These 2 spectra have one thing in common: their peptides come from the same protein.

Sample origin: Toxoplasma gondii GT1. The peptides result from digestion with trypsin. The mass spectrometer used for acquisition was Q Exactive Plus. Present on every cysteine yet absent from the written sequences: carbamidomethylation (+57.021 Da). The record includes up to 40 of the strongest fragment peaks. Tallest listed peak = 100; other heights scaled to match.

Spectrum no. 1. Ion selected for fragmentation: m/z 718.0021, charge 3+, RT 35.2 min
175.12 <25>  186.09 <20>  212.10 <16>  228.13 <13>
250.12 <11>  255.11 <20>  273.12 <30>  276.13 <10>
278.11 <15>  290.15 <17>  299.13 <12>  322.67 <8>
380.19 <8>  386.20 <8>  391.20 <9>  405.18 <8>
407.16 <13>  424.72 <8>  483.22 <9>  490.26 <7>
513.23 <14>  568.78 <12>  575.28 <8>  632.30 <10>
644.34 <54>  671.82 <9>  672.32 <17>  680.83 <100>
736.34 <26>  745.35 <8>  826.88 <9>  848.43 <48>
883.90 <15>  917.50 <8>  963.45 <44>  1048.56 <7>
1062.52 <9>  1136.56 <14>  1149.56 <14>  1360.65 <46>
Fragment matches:
m/z 175.12: y1 +R
m/z 290.15: y2 +D
m/z 644.34: y5 +PKE
m/z 322.67: y5++
m/z 848.43: y7 +GF
m/z 424.72: y7++
m/z 963.45: y8 +D
m/z 1062.52: y9 +V
m/z 1149.56: y10 +S
m/z 575.28: y10++
m/z 632.30: y11++ +N
m/z 1360.65: y12 +P
m/z 680.83: y12++
m/z 745.35: y13++ +E
m/z 826.88: y14++ +Y
m/z 883.90: y15++ +N
m/z 273.12: b3 +GSQ
m/z 386.20: b4 +L
m/z 671.82: y12-H2O++
m/z 672.32: y12-NH3++
m/z 736.34: y13-H2O++
m/z 255.11: b3-H2O
m/z 483.22: b5-NH3
m/z 212.10: int. PN
m/z 228.13: int. LN
m/z 250.12: int. NY-CO
m/z 278.11: int. NY
m/z 299.13: int. PNS
m/z 407.16: int. NYE
m/z 513.23: int. PNSVD
Shortlist:
1. GSQLNYEPNSVDGFPKEDR (secure, 99%)

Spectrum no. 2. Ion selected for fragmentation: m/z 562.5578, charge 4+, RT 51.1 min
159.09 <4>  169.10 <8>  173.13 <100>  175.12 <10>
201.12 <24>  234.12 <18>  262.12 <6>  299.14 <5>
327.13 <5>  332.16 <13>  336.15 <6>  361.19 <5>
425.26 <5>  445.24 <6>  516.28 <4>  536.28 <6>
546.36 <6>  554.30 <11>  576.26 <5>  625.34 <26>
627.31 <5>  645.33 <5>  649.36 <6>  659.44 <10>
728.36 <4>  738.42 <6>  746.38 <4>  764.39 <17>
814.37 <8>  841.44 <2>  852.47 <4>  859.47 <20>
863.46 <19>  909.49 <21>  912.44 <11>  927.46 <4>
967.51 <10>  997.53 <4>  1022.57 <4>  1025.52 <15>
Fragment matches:
m/z 175.12: y1 +R
m/z 425.26: y3 +HL
m/z 554.30: y4 +E
m/z 625.34: y5 +A
m/z 738.42: y6 +I
m/z 852.47: y7 +N
m/z 909.49: y8 +G
m/z 1022.57: y9 +I
m/z 859.47: y15++
m/z 967.51: y17++ +SE
m/z 201.12: b2 +TV
m/z 173.13: a2
Shortlist:
1. TVLSEPEREALIGNIAEHLR (secure, 99%)

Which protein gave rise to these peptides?
Peroxisomal catalase (Q9XZD5).

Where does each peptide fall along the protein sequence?
GSQLNYEPNSVDGFPKEDR (389-407), TVLSEPEREALIGNIAEHLR (442-461).

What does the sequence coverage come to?
Residues covered: 39; residues in the protein: 502; coverage: 8%.